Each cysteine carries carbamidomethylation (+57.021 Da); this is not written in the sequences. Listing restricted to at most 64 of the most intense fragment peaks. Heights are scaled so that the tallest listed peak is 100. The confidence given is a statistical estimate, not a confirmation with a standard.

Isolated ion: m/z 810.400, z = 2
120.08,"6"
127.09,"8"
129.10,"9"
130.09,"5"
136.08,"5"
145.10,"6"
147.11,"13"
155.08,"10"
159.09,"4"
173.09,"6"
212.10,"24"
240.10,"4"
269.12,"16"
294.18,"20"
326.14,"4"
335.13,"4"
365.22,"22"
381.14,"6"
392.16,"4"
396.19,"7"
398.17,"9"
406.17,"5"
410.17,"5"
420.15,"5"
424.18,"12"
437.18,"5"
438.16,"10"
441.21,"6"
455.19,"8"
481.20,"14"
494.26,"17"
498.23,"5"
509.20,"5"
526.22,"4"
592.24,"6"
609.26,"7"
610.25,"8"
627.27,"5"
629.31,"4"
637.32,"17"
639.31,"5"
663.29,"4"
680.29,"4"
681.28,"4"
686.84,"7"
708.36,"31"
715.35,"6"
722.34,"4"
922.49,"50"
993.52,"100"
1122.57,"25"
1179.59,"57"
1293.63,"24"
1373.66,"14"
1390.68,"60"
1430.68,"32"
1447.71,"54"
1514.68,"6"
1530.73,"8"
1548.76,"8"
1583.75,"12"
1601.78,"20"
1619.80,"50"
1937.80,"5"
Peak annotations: 147.11: y1 | 294.18: y2 | 365.22: y3 | 494.26: y4 | 637.32: y5 | 708.36: y6 | 922.49: y8 | 993.52: y9 | 1122.57: y10 | 1179.59: y11 | 1293.63: y12 | 1390.68: y13 | 1447.71: y14 | 1548.76: y15 | 173.09: b2 | 441.21: b5 | 627.27: b7 | 129.10: y1-H2O | 130.09: y1-NH3 | 1373.66: y13-NH3 | 686.84: y13-H2O²⁺ | 1430.68: y14-NH3 | 715.35: y14-H2O²⁺ | 1530.73: y15-H2O | 155.08: b2-H2O | 212.10: b3-H2O | 424.18: b5-NH3 | 481.20: b6-NH3 | 609.26: b7-H2O | 610.25: b7-NH3 | 680.29: b8-H2O | 681.28: b8-NH3 | 145.10: a2 | 1619.80: precursor | 269.12: internal-GPN | 326.14: internal-GPNG | 398.17: internal-PNGE | 120.08: imm(F)
Proposed peptides:
  ATGPNGEALTAE[Methyl]EAFK (confidence 90%)
Chemical formula: C70H110N18O26
Calculated monoisotopic mass: 1618.7839 Da
Intensity explained: 83%
Bond coverage: 14 of 15
Protein's organism: Arabidopsis thaliana
Measured neutral mass: 1618.785 Da
Order taken from the database: L9-T10

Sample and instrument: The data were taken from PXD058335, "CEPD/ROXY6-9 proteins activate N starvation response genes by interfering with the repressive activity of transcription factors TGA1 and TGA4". Material from Arabidopsis thaliana was analysed. Recorded for this sample: strain: Col-0; material: root; treatment: biotin 150 µM, 1 h; extract: streptavidin pull-down of biotinylated proteins. For digestion, trypsin was used. Tandem mass spectra were obtained on Q Exactive HF. Multiply charged fragments may be listed at their singly charged m/z, since the data were charge-deconvoluted.